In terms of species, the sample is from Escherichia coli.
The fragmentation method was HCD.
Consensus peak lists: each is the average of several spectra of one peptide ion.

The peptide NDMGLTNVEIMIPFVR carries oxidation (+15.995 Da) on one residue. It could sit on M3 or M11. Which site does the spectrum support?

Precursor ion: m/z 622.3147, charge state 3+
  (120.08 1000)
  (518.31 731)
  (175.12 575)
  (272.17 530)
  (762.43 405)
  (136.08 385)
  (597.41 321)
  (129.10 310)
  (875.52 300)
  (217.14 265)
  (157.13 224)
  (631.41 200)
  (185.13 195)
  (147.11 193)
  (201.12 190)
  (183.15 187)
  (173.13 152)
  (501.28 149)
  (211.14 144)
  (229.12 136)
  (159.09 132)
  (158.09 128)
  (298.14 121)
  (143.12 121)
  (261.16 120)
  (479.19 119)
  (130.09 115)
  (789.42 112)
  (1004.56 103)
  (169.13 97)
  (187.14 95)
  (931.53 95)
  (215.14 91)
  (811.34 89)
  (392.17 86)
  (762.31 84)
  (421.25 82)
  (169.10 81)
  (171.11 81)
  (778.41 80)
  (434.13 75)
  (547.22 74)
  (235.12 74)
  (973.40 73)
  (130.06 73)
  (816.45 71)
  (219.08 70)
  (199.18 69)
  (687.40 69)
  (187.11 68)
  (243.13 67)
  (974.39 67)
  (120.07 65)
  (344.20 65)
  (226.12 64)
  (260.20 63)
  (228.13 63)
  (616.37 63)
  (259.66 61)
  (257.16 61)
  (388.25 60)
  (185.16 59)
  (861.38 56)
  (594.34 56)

M3 bears the modification, and the peptide is NDM(ox)GLTNVEIMIPFVR. Supporting ion data: y6 at 762.43, y7 at 875.52 and y8 at 1004.56. Fit: M3, not M11.

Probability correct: 99%
Peak identities: {"y1": 175.12, "y3": 421.25, "y4": 518.31, "y4++": 259.66, "y6": 762.43, "y7": 875.52, "y8": 1004.56, "b4": 434.13, "b5": 547.22, "b7": 762.31, "b8": 861.38, "y1-NH3": 158.09, "y2-NH3": 257.16, "y4-NH3": 501.28, "int GL-CO": 143.12, "int GL": 171.11, "int IP-CO": 183.15, "int LT-CO": 187.14, "int VE-CO": 201.12, "int IP": 211.14, "int LT": 215.14, "int VE": 229.12, "int EI": 243.13, "int PFV": 344.20, "immonium F": 120.08}